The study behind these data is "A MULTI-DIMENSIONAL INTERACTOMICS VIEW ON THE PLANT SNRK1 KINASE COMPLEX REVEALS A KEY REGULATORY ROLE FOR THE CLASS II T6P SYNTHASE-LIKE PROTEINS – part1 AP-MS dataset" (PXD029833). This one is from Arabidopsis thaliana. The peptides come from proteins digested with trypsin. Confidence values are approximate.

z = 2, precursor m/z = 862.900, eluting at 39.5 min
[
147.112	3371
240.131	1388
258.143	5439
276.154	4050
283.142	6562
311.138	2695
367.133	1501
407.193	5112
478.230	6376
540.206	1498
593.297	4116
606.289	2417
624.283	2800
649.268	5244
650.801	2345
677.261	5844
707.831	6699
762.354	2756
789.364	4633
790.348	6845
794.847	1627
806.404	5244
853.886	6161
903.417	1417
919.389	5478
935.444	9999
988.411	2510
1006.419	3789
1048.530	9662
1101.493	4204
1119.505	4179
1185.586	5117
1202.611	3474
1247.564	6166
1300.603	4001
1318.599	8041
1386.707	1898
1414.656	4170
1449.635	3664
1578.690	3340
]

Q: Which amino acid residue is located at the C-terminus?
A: Lysine, symbol K.

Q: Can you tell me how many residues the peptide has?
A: It contains 14 residues.

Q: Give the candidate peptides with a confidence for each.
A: FYNDHLESLQAMEK (99%)

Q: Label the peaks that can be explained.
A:
mz,ion
147.11,y1
258.14,y2-H2O
276.15,y2
283.14,a2
311.14,b2
367.13,internal NDH
407.19,y3
478.23,y4
540.21,b4
593.30,y10++
606.29,y5
624.28,b10++
649.27,a5
677.26,b5
707.83,y12++
762.35,a6
789.36,y13++
790.35,b6
806.40,y7
853.89,prec-H2O++
919.39,b7
935.44,y8
988.41,b8-H2O
1006.42,b8
1048.53,y9
1101.49,b9-H2O
1119.51,b9
1185.59,y10
1247.56,b10
1300.60,y11
1318.60,b11
1414.66,y12
1449.64,b12
1578.69,b13

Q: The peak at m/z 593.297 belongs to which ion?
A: m/z 593.297 is due to y10++, that is, the last 10 residues (HLESLQAMEK), charge 2+.

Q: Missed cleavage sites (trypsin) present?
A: No missed sites.

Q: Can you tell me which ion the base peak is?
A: m/z 935.444 represents y8, namely the last 8 residues (ESLQAMEK), charge 1+.